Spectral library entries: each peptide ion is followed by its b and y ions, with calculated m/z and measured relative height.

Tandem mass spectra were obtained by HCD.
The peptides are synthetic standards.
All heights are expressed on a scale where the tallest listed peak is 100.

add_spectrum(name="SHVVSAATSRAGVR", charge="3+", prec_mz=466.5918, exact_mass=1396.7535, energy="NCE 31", mzs=np.array([175.119, 225.098, 324.167, 402.246, 409.236, 423.235, 444.754, 488.270, 537.804]), intensities=np.array([8, 12, 22, 2, 3, 4, 8, 100, 97]), assignment=["y1", "b2", "b3", "y4", "y8++", "b4", "y9++", "y10++", "y11++"])

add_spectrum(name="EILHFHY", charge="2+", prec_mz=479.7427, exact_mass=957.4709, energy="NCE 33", mzs=np.array([182.081, 243.134, 302.137, 319.140, 358.679, 389.206, 415.221, 466.208, 493.277, 603.267, 640.345, 716.352, 777.404, 829.436]), intensities=np.array([56, 21, 43, 100, 25, 13, 5, 49, 6, 41, 6, 41, 7, 3]), assignment=["y1", "b2", "y4++", "y2", "y5++", "b6++", "y6++", "y3", "b4", "y4", "b5", "y5", "b6", "y6"])

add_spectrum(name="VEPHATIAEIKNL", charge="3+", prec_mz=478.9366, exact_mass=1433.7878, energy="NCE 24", mzs=np.array([132.102, 229.118, 246.145, 318.161, 344.205, 374.240, 374.703, 410.222, 474.743, 487.324, 534.267, 555.319, 595.332, 603.846, 616.366, 635.315, 652.354, 668.367, 687.404, 748.399, 800.488, 819.436, 948.479, 972.572]), intensities=np.array([18, 53, 21, 8, 8, 16, 5, 5, 3, 24, 3, 8, 18, 100, 26, 16, 8, 8, 29, 11, 3, 5, 3, 5]), assignment=["y1", "b2", "y2", "b6++", "y6++", "y3", "b7++", "b8++", "b9++", "y4", "b5", "y10++", "b11++", "y11++", "y5", "b6", "b12++", "y12++", "y6", "b7", "y7", "b8", "b9", "y9"])

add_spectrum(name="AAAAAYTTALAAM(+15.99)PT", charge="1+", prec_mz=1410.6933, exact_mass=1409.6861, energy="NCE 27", mzs=np.array([217.118, 285.156, 356.193, 364.154, 435.191, 506.228, 519.256, 619.312, 620.304, 690.349, 721.352, 791.397, 792.389, 892.444, 905.473, 976.510, 1047.547, 1194.582]), intensities=np.array([6, 5, 11, 9, 2, 2, 18, 11, 15, 6, 32, 4, 61, 4, 100, 87, 75, 36]), assignment=["y2", "b4", "b5", "y3", "y4", "y5", "b6", "y6", "b7", "y7", "b8", "y8", "b9", "y9", "b10", "b11", "b12", "b13"])

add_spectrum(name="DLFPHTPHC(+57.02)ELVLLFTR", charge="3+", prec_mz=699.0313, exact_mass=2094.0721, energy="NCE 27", mzs=np.array([175.119, 229.118, 376.187, 423.235, 473.239, 536.319, 553.248, 617.769, 644.348, 649.403, 674.311, 692.874, 723.845, 743.398, 748.472, 780.387, 811.927, 860.454, 933.988, 990.598]), intensities=np.array([8, 36, 8, 8, 8, 8, 8, 12, 12, 20, 24, 8, 16, 12, 16, 4, 12, 100, 16, 8]), assignment=["y1", "b2", "b3", "y3", "b4", "y4", "b9++", "b10++", "y10++", "y5", "b11++", "y11++", "b12++", "y12++", "y6", "b13++", "y13++", "y14++", "y15++", "y8"])

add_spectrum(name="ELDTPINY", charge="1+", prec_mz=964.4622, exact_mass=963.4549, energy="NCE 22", mzs=np.array([296.124, 459.209, 506.261, 556.261, 607.309, 669.345, 722.336, 783.388]), intensities=np.array([8, 8, 100, 5, 10, 16, 4, 15]), assignment=["y2", "b4", "y4", "b5", "y5", "b6", "y6", "b7"])

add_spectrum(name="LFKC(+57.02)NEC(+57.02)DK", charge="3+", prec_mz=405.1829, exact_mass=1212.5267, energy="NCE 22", mzs=np.array([147.113, 261.160, 422.170, 477.194, 550.729, 665.256, 825.287]), intensities=np.array([2, 2, 5, 37, 100, 1, 9]), assignment=["y1", "b2", "y3", "y7++", "y8++", "y5", "y6"])

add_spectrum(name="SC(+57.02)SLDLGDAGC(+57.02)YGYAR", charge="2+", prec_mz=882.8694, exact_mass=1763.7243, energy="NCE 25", mzs=np.array([175.119, 246.156, 248.070, 335.102, 409.219, 448.186, 466.241, 563.213, 601.767, 629.304, 659.280, 676.297, 715.822, 733.319, 759.338, 789.335, 839.353, 846.356, 848.345, 917.393, 919.383, 1032.420, 1089.442, 1136.435, 1202.526, 1299.498, 1317.553, 1430.637, 1517.669, 1519.583]), intensities=np.array([6, 8, 23, 18, 5, 5, 15, 23, 1, 10, 3, 13, 2, 5, 4, 8, 2, 35, 5, 29, 5, 22, 100, 2, 36, 2, 42, 9, 17, 1]), assignment=["y1", "y2", "b2", "b3", "y3", "b4", "y4", "b5", "y11++", "y5", "y12++", "b6", "y13++", "b7", "y14++", "y6", "y15++", "y7", "b8", "y8", "b9", "y9", "y10", "b11", "y11", "b12", "y12", "y13", "y14", "b14"])

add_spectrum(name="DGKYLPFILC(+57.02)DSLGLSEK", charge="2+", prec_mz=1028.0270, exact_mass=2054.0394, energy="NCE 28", mzs=np.array([147.113, 276.155, 301.151, 363.187, 464.214, 476.271, 533.293, 561.279, 577.298, 646.377, 674.351, 733.409, 739.882, 796.424, 821.419, 848.436, 934.503, 942.003, 970.514, 1008.467, 1047.587, 1121.551, 1234.635, 1322.645, 1381.703, 1478.756, 1522.761, 1591.840, 1754.903]), intensities=np.array([2, 2, 14, 9, 36, 2, 7, 1, 100, 2, 3, 10, 5, 4, 5, 4, 13, 4, 12, 13, 6, 22, 6, 3, 4, 83, 1, 10, 4]), assignment=["y1", "y2", "b3", "y3", "b4", "y4", "y5", "y10++", "b5", "y6", "b6", "y7", "y13++", "y14++", "b7", "y8", "b8", "y16++", "y17++", "y9", "b9", "y10", "y11", "b11", "y12", "y13", "b13", "y14", "y15"])

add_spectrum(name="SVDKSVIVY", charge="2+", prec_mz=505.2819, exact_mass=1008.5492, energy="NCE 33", mzs=np.array([182.081, 187.108, 281.150, 302.135, 430.230, 517.262, 616.330, 729.414, 823.456, 828.483]), intensities=np.array([100, 14, 28, 5, 19, 12, 50, 59, 7, 10]), assignment=["y1", "b2", "y2", "b3", "b4", "b5", "b6", "b7", "y7", "b8"])

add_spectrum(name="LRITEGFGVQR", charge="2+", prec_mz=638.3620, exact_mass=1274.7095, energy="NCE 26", mzs=np.array([175.119, 270.192, 303.178, 383.277, 437.743, 459.267, 484.324, 551.306, 581.820, 606.336, 613.367, 663.357, 792.400, 817.457, 874.478, 893.448, 973.547, 1006.532, 1101.605]), intensities=np.array([63, 33, 2, 4, 3, 12, 3, 4, 11, 8, 80, 100, 16, 13, 18, 43, 32, 67, 41]), assignment=["y1", "b2", "y2", "b3", "b8++", "y4", "b4", "b10++", "y10++", "y5", "b5", "y6", "y7", "b7", "b8", "y8", "b9", "y9", "b10"])

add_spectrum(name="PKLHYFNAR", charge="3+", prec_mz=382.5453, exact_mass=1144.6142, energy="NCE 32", mzs=np.array([175.119, 226.155, 238.653, 246.156, 320.184, 339.239, 360.199, 404.198, 460.741, 476.298, 507.267, 524.788, 670.331, 807.390, 920.474]), intensities=np.array([49, 11, 7, 13, 4, 3, 43, 69, 7, 9, 94, 11, 100, 29, 10]), assignment=["y1", "b2", "b4++", "y2", "b5++", "b3", "y3", "y6++", "y7++", "b4", "y4", "y8++", "y5", "y6", "y7"])

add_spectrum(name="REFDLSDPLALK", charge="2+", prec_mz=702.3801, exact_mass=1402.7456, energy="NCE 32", mzs=np.array([147.113, 260.197, 331.234, 432.198, 444.318, 480.725, 537.267, 541.371, 548.246, 572.785, 661.330, 748.362, 856.514, 863.389, 960.442, 1073.526, 1144.563, 1257.647]), intensities=np.array([21, 22, 17, 3, 2, 34, 4, 52, 19, 4, 3, 3, 3, 100, 4, 9, 19, 6]), assignment=["y1", "y2", "y3", "b7++", "y4", "b8++", "b9++", "y5", "b4", "b10++", "b5", "b6", "y8", "b7", "b8", "b9", "b10", "b11"])

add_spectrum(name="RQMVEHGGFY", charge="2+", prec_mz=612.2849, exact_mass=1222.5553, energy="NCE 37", mzs=np.array([182.081, 285.167, 329.150, 391.192, 416.207, 419.703, 448.214, 515.276, 521.748, 580.251, 644.318, 781.377, 838.399, 895.420]), intensities=np.array([9, 3, 6, 52, 7, 51, 48, 14, 3, 4, 100, 9, 3, 7]), assignment=["y1", "b2", "y2", "b6++", "b3", "b7++", "b8++", "b4", "b9++", "y5", "b5", "b6", "b7", "b8"])